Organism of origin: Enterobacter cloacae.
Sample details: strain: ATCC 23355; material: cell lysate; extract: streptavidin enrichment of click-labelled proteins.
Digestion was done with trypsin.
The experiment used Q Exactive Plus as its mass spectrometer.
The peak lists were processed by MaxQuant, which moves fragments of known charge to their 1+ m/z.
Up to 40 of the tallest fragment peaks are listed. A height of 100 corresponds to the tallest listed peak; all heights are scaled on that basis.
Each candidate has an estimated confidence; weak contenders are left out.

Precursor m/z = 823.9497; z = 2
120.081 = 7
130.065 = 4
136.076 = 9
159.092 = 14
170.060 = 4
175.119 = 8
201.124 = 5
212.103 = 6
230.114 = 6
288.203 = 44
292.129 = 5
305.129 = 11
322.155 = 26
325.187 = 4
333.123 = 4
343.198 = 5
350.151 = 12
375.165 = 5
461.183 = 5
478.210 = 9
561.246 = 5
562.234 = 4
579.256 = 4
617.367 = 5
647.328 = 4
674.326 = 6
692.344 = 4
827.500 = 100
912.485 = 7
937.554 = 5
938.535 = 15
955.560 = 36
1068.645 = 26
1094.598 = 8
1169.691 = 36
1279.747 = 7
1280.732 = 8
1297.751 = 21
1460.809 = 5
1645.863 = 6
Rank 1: WYQTLQPLTLDIR
Assignment confidence: secure
Formula: C77H119N19O21
Calculated monoisotopic mass: 1645.8828 Da
Bonds covered: 9 of 12
Neutral mass: 1645.885 Da
Residues whose order the peaks leave open: P7-L8, T9-D11
Marked peaks:
mz,ion
827.500,y7
288.203,y2
955.560,y8
1169.691,y10
1068.645,y9
322.155,a2
1297.751,y11
938.535,y8-NH3
159.092,immonium W
350.151,b2
478.210,b3
136.076,immonium Y
175.119,y1
1280.732,y11-NH3
1279.747,y11-H2O
230.114,int QT
212.103,int QT-H2O
674.326,b5-H2O
292.129,int YQ
343.198,int QTL
561.246,b4-H2O
461.183,b3-NH3
937.554,y8-H2O
617.367,y5
1460.809,y12
692.344,b5
562.234,b4-NH3
579.256,b4
325.187,int QTL-H2O